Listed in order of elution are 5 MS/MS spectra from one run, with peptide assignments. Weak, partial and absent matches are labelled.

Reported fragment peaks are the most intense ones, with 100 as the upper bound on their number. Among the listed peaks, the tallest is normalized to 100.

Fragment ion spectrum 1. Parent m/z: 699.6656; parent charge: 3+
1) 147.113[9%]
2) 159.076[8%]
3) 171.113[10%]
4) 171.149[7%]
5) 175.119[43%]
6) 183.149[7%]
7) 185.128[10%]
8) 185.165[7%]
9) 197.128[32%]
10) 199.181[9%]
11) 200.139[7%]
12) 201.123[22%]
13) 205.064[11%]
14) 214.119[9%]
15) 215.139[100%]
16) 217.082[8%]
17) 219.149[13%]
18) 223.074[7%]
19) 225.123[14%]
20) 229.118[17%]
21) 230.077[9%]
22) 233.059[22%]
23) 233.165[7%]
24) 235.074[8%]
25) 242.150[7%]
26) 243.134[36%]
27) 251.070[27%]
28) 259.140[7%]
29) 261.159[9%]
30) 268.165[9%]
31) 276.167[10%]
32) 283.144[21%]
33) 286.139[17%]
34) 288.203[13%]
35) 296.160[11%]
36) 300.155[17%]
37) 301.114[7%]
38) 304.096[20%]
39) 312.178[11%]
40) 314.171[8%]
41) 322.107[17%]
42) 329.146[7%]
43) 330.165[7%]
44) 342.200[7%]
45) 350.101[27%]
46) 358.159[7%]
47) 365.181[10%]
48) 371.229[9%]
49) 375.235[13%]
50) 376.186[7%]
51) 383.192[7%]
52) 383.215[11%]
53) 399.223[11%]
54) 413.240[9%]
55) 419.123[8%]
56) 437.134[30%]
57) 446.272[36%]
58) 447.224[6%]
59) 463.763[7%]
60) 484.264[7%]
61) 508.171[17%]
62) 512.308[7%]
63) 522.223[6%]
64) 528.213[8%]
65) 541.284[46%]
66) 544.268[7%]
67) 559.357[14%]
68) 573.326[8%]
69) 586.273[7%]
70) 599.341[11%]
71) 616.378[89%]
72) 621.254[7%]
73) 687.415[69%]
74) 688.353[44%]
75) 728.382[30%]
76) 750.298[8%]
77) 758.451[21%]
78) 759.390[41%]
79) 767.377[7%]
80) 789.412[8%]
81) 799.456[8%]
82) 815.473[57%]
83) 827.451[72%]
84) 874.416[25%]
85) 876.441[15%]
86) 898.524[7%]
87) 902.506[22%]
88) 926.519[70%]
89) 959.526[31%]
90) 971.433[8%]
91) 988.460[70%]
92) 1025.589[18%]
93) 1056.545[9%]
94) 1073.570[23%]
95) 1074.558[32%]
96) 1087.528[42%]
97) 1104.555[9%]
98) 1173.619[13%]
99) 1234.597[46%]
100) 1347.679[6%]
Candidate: ELASM[+31.9898]ADIFVNDAFGTAHR (high)
Intensity explained: 39%
Peak assignments:
175.119 → y1
215.139 → a2
225.123 → b2-H2O
243.134 → b2
296.160 → b3-H2O
300.155 → int ADI
301.114 → int NDA
304.096 → int ASM[+31.9898]-H2O
312.178 → y2
314.171 → b3
322.107 → int ASM[+31.9898]
329.146 → int VND
350.101 → int M[+31.9898]AD
376.186 → int DIF
383.192 → b4-H2O
383.215 → y3
437.134 → int SM[+31.9898]AD
447.224 → int ADIF
484.264 → y4
541.284 → y5
544.268 → y10²⁺
688.353 → y6
750.298 → b7
759.390 → y7
767.377 → y14²⁺
874.416 → y8
971.433 → y9-NH3
988.460 → y9
1087.528 → y10
1234.597 → y11
1347.679 → y12

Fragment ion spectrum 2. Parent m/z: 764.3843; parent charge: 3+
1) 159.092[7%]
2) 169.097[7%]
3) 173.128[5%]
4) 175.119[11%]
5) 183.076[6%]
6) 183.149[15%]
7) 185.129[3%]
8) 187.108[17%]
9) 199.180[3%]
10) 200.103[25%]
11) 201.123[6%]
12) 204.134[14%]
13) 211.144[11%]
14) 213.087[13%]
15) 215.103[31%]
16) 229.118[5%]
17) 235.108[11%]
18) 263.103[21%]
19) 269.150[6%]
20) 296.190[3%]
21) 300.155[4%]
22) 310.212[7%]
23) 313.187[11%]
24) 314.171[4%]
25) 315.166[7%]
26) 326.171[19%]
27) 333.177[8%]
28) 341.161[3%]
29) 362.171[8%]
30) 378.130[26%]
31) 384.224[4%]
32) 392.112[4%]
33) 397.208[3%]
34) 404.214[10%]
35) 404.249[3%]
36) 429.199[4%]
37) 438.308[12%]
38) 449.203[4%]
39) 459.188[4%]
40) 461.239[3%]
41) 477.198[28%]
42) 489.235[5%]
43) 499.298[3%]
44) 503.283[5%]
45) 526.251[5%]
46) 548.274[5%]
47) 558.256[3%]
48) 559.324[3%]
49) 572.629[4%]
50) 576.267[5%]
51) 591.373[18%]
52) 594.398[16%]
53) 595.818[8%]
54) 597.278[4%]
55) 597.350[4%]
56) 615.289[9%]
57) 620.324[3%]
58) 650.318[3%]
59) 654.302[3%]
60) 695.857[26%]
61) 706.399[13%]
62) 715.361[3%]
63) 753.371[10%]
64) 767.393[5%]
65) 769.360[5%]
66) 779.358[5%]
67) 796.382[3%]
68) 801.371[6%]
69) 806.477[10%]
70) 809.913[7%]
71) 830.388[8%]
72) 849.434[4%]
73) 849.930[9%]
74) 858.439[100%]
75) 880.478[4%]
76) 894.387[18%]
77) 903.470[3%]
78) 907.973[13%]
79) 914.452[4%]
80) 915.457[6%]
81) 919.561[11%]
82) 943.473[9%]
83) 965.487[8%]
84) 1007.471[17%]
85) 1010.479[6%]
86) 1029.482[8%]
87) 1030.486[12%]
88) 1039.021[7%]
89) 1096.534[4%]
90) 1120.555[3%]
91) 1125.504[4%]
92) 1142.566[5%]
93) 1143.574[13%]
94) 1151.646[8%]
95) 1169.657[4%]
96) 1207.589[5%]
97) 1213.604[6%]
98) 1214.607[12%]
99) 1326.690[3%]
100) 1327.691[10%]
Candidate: VDFN[+0.9840]VPLDAEGNVVDDFRIR (very high)
Intensity explained: 47%
Peak assignments:
175.119 → y1
187.108 → a2
215.103 → b2
296.190 → y4²⁺
300.155 → int LDA
310.212 → int VPL
313.187 → int NVV
314.171 → int VVD
326.171 → int PLD
362.171 → b3
378.130 → int DFN[+0.9840]
397.208 → int PLDA
429.199 → int LDAE
449.203 → a4
459.188 → b4-H2O
477.198 → b4
526.251 → int PLDAE
548.274 → a5
558.256 → b5-H2O
576.267 → b5
591.373 → y4
595.818 → y10²⁺
695.857 → y12²⁺
706.399 → y5
753.371 → y13²⁺
809.913 → y14²⁺
849.434 → y15-H2O²⁺
849.930 → y15-NH3²⁺
858.439 → y15²⁺
903.470 → y7-NH3
907.973 → y16²⁺
965.487 → y17²⁺
1039.021 → y18²⁺
1096.534 → y19²⁺

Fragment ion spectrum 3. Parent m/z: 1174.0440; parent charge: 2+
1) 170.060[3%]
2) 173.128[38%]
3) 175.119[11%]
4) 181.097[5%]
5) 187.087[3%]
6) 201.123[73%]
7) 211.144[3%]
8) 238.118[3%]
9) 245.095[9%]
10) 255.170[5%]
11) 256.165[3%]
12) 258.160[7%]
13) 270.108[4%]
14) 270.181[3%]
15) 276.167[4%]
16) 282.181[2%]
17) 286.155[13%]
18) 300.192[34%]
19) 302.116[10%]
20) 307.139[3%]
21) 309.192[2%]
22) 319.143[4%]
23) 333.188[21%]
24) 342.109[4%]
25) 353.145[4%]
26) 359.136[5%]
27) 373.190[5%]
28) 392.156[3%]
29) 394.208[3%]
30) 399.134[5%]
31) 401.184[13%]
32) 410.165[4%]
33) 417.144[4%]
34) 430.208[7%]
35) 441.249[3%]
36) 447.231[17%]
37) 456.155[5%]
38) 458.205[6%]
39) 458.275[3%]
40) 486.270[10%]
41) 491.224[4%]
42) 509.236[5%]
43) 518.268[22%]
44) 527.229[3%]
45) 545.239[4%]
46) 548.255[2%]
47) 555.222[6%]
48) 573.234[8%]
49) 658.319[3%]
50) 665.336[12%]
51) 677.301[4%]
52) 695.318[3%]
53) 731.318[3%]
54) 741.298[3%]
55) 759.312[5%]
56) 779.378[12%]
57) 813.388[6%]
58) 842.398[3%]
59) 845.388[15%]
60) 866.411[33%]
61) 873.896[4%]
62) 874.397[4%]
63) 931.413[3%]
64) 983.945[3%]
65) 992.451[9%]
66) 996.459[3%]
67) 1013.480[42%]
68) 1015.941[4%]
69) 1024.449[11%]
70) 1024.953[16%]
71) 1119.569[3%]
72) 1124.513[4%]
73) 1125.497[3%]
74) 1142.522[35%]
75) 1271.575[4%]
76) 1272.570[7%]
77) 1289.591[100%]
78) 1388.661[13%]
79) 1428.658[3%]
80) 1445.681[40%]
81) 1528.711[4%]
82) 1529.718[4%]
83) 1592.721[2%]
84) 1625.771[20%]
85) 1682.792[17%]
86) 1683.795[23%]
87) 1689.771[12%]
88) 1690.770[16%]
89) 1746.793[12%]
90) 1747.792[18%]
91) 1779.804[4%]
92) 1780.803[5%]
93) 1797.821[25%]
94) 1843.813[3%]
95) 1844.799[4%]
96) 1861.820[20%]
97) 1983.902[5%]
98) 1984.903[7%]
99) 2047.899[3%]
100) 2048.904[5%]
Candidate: TVVWN[+0.9840]GPM[+15.9949]GVFEFSNFANGTR (very high)
Intensity explained: 87%
Peak assignments:
173.128 → a2
175.119 → y1
201.123 → b2
245.095 → int PM[+15.9949]
258.160 → int VW-CO
270.108 → int N[+0.9840]GP
276.167 → y2
282.181 → b3-H2O
286.155 → int VW
300.192 → b3
302.116 → int WN[+0.9840]
333.188 → y3
359.136 → int WN[+0.9840]G
401.184 → int VWN[+0.9840]
417.144 → int N[+0.9840]GPM[+15.9949]
430.208 → y4-NH3
447.231 → y4
458.205 → int VWN[+0.9840]G
458.275 → a4
486.270 → b4
518.268 → y5
548.255 → int PM[+15.9949]GVF
658.319 → b6
665.336 → y6
779.378 → y7
813.388 → y15-CH4SO²⁺
845.388 → y15²⁺
866.411 → y8
873.896 → y16²⁺
874.397 → y16²⁺ isotope
931.413 → y17²⁺
992.451 → y18-CH4SO²⁺
996.459 → y9-NH3
1013.480 → y9
1015.941 → y18-NH3²⁺
1024.449 → y18²⁺
1024.953 → y18²⁺ isotope
1124.513 → y10-H2O
1125.497 → y10-NH3
1142.522 → y10
1271.575 → y11-H2O
1272.570 → y11-NH3
1289.591 → y11
1388.661 → y12
1428.658 → y13-NH3
1445.681 → y13
1528.711 → y14-CH4SO
1529.718 → y14-CH4SO isotope
1592.721 → y14
1625.771 → y15-CH4SO
1682.792 → y16-CH4SO
1683.795 → y16-CH4SO isotope
1689.771 → y15
1690.770 → y15 isotope
1746.793 → y16
1747.792 → y16 isotope
1797.821 → y17-CH4SO
1843.813 → y17-H2O
1844.799 → y17-NH3
1861.820 → y17
1983.902 → y18-CH4SO
1984.903 → y18-CH4SO isotope
2047.899 → y18
2048.904 → y18 isotope

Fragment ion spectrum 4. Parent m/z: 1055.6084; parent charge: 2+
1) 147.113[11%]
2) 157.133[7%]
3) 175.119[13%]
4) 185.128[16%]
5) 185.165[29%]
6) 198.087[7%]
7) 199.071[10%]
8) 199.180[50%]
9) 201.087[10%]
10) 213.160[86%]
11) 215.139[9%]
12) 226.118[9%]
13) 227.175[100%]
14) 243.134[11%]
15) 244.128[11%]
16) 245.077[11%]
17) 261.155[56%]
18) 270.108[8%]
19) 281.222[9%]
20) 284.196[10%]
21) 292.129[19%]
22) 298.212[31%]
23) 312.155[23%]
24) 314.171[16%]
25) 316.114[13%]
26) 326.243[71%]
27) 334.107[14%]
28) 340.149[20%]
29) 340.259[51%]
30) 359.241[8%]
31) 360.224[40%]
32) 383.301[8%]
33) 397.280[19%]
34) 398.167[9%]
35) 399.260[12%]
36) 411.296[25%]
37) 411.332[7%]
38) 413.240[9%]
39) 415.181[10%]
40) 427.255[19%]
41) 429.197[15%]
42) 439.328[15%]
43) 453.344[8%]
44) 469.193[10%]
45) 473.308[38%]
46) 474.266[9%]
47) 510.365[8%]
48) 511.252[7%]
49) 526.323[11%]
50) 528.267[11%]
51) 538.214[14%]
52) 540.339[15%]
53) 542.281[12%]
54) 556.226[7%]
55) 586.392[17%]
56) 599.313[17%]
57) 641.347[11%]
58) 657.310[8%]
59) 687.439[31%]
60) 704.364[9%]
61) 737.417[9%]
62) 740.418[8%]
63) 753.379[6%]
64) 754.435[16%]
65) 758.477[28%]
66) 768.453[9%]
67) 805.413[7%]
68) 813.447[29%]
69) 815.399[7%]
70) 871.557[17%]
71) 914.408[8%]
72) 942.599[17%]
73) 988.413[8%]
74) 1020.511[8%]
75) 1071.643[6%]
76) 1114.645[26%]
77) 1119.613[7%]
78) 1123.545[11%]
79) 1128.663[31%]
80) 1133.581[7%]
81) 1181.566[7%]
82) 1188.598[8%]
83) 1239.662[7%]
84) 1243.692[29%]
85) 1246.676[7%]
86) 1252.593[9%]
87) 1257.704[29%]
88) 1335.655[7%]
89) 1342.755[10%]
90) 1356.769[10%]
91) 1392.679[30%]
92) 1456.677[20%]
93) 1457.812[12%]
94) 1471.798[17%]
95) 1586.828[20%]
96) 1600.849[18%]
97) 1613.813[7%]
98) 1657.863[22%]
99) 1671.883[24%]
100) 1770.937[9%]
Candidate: unassigned

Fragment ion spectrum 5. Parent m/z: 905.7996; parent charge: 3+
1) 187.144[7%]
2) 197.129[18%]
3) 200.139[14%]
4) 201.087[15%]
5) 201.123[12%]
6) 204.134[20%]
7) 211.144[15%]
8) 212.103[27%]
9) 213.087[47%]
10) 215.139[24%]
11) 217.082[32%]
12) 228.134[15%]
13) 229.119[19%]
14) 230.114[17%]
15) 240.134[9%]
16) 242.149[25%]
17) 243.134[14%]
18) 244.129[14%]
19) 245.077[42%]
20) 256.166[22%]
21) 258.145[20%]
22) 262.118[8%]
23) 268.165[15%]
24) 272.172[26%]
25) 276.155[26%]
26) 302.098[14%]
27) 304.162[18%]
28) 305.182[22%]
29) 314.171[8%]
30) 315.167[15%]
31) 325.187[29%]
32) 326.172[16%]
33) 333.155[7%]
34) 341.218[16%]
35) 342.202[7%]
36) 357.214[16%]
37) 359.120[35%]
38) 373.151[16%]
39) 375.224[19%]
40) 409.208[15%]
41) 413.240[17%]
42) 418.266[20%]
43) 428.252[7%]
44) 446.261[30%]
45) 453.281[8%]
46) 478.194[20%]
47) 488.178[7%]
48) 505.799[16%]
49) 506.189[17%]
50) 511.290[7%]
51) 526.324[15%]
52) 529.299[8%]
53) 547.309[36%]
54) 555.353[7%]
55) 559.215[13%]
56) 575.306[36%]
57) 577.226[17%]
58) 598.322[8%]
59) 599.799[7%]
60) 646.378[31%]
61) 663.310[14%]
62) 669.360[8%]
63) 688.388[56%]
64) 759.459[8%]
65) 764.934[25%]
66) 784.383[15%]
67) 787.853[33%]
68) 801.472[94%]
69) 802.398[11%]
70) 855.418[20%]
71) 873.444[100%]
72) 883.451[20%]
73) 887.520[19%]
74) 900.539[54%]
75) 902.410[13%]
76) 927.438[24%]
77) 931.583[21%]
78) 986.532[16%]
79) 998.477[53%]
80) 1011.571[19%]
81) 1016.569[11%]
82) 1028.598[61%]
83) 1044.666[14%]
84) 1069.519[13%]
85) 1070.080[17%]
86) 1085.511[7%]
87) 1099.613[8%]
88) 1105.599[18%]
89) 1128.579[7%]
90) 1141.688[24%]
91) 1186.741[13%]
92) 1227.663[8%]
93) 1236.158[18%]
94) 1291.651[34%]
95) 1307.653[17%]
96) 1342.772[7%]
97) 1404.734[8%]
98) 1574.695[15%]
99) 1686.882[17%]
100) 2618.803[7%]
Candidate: DEGGFAPNLKTDEEAIQVILEAVEK (very high)
Intensity explained: 52%; Termini: one end was not made by the enzyme
Peak assignments:
200.139 → int NL-CO
201.087 → int EA
201.123 → int VE-CO
212.103 → int PN
215.139 → int LE-CO
217.082 → a2
228.134 → int NL
229.119 → int VE
242.149 → int IQ
243.134 → int LE
245.077 → b2
258.145 → y2-H2O
262.118 → int GGF
276.155 → y2
302.098 → b3
314.171 → int EAI
325.187 → int PNL
333.155 → int GGFA
341.218 → int IQV
357.214 → y3-H2O
359.120 → b4
375.224 → y3
413.240 → int LEAV
428.252 → y4-H2O
446.261 → y4
453.281 → int PNLK
478.194 → a5
488.178 → b5-H2O
505.799 → y9-H2O²⁺
506.189 → b5
559.215 → b6-H2O
575.306 → y5
577.226 → b6
669.360 → int PNLKTD
688.388 → y6
787.853 → b15²⁺
801.472 → y7
900.539 → y8
1011.571 → y9-NH3
1028.598 → y9
1070.080 → y19²⁺
1105.599 → y20²⁺
1141.688 → y10
1236.158 → y23²⁺
1574.695 → b15
1686.882 → y15

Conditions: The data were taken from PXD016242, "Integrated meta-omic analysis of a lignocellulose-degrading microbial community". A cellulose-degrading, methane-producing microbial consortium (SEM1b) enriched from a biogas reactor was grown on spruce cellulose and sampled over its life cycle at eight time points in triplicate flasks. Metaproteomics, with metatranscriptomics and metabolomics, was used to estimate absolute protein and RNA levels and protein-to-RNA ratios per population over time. Experimental condition: organism: SEM1b microbial consortium (Ruminiclostridium thermocellum, Coprothermobacter proteolyticus, Methanothermobacter thermautotrophicus and others); material: cells from culture; medium: spruce cellulose medium; time: 23 h. The digest was prepared with trypsin. Acquisition details: instrument Q Exactive, fragmentation HCD.